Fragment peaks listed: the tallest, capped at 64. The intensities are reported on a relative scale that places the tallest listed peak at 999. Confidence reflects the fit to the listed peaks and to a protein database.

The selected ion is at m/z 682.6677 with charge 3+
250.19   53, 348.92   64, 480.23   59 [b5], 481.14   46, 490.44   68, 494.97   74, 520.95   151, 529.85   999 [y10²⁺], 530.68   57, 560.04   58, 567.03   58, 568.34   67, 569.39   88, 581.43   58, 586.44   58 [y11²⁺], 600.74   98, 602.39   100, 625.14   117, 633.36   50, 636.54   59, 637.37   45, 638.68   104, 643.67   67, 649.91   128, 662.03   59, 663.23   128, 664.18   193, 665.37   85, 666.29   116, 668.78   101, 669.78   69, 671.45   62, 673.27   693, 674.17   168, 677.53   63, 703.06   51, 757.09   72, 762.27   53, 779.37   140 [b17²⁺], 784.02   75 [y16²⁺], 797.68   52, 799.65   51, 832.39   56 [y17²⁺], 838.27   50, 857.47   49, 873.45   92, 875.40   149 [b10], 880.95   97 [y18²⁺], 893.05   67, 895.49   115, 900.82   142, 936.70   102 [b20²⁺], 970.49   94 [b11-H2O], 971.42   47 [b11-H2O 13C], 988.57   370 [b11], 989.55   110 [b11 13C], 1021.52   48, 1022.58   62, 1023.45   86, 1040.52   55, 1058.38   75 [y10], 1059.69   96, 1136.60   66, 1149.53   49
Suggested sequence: VEGPPPPSGGLPGTENADQAR, probability 90%
PTMs: none
Elemental formula: C86H136N26O32
Theoretical neutral mass: 2044.9814 Da
Error: -0.1 ppm
Explained intensity: 35%
Cleavages seen: 7 of 20
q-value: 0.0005
Order taken from the database: V1-G3, P6-G10, P12-A17, D18-A20

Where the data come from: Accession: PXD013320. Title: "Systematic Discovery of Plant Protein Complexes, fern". This one is from Ceratopteris richardii. Experimental condition: run type: fraction series; material: frond extract; extract: native extract, size exclusion chromatography. Digestion enzyme: trypsin. Source instrument: Orbitrap Fusion. Fragment masses are of low resolution, good to about 0.5 m/z.